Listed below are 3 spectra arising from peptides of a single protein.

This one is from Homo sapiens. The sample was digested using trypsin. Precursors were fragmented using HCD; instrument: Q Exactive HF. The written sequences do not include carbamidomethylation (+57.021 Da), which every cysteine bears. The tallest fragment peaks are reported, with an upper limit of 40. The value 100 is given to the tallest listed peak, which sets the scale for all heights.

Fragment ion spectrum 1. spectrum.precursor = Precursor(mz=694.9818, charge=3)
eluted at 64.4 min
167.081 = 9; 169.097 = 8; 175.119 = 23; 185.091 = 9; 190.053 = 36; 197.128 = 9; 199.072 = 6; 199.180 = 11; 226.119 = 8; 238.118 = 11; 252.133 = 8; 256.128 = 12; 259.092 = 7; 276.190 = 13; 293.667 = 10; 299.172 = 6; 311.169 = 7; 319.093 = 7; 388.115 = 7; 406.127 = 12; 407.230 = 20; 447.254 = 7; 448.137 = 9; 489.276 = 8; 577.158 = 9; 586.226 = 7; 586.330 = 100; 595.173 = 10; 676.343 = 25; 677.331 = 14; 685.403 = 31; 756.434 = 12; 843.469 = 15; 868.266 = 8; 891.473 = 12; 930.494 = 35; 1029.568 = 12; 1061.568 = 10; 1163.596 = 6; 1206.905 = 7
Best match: [Acetyl]-M[Oxidation]EEM[Oxidation]SGESVVSSAVPAAATR
Probability: 99%
Not ruled out: none
Fragment matches:
PA internal 169.097
y1 175.119
b1 190.053
VP internal 197.128
EE internal 259.092
y6++ 293.667
PAAA internal 311.169
b2 319.093
EEM[Oxidation]-H2O internal 388.115
EEM[Oxidation] internal 406.127
b3 448.137
y5 489.276
b4-H2O 577.158
y6 586.330
b4 595.173
y7 685.403
y8 756.434
y9 843.469
b7 868.266
y10 930.494
y11 1029.568

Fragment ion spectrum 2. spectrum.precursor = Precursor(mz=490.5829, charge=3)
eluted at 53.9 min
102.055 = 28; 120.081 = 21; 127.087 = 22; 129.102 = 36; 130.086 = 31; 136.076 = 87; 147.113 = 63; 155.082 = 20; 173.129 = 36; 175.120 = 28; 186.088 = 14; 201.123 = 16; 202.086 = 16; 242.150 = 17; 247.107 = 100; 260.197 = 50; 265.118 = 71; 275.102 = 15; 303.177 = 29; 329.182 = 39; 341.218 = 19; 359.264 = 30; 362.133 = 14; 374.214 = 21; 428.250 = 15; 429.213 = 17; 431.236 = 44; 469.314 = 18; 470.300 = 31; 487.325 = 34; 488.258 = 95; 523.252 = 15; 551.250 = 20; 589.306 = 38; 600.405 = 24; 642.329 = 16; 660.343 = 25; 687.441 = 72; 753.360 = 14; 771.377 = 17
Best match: GPDNALLEATGGAAGR
Probability: 99%
Not ruled out: none
Fragment matches:
imm E 102.055
a2 127.087
b2 155.082
y1 175.120
GGA internal 186.088
y3 303.177
y4 374.214
y5 431.236
y6 488.258
b6-NH3 551.250
y7 589.306
y8-H2O 642.329
y8 660.343
y9-H2O 771.377

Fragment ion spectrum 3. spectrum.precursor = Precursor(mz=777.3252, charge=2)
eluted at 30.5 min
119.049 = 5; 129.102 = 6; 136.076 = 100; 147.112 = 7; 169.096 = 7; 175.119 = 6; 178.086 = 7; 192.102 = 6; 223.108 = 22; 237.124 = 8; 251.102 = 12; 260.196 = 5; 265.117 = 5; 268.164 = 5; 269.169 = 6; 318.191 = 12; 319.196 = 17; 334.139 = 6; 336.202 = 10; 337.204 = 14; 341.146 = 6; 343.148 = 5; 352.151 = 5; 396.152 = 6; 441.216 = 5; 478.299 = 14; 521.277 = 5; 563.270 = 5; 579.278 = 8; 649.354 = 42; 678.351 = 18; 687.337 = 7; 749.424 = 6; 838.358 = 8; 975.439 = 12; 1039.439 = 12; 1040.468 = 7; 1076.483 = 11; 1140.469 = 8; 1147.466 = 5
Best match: YSYTSNSDDNM[Oxidation]LK
Probability: 99%
Not ruled out: none
Fragment matches:
y1-H2O 129.102
imm Y 136.076
y1 147.112
a2 223.108
b2 251.102
y2 260.196
SYT-H2O internal 334.139
SYT internal 352.151
b3-H2O 396.152
y4 521.277
y7 838.358
y9-CH4SO 975.439
y9 1039.439
y10-CH4SO 1076.483

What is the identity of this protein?
BTB/POZ domain-containing adapter for CUL3-mediated RhoA degradation protein 3 (KCTD10, Q9H3F6).

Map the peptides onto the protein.
MEEMSGESVVSSAVPAAATR (1-20), YSYTSNSDDNMLK (172-184), GPDNALLEATGGAAGR (266-281).

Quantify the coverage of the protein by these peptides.
49 of the 313 residues, or 16%.